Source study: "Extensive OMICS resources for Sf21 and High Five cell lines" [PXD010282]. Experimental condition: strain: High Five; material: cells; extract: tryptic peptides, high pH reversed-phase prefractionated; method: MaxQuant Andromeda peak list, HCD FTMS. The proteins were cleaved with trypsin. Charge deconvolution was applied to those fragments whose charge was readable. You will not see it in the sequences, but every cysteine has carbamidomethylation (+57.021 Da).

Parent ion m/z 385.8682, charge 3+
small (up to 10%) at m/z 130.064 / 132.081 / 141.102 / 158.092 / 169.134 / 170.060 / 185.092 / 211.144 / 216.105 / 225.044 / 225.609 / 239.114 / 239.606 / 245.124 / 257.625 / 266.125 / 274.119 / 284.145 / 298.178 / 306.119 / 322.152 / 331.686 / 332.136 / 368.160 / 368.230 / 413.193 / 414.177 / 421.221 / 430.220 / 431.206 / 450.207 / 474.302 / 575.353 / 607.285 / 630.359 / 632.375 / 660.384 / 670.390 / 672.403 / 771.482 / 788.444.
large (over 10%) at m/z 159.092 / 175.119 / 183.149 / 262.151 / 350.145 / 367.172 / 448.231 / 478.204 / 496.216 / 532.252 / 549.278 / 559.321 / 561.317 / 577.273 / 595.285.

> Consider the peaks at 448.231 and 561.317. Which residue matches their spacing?
With a residue mass of 113.084, leucine or isoleucine (L/I) matches the gap of 113.086.

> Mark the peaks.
{"448.23": "y3", "478.20": "b4-H2O", "175.12": "y1", "577.27": "b5-H2O", "262.15": "y2", "159.09": "Imm-W", "496.22": "b4", "350.15": "b3-H2O", "561.32": "y4", "367.17": "int. THQ", "595.29": "b5", "368.16": "b3", "216.11": "y3-NH3²⁺", "431.21": "y3-NH3", "245.12": "y2-NH3", "266.13": "int. HQ", "430.22": "y3-H2O", "788.44": "y6", "158.09": "y1-NH3", "239.61": "b4-H2O²⁺", "239.11": "int. TH", "660.38": "y5", "274.12": "int. WS"}

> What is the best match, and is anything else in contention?
ETHQVIWSR
Assignment confidence: confident, 99%

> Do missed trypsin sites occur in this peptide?
Zero missed sites.

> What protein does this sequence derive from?
1-phosphatidylinositol 4,5-bisphosphate phosphodiesterase gamma (LOC113505041, A0A7E5WSW5, Trichoplusia ni), residues 50 to 58.

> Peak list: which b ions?
b3, b4 and b5.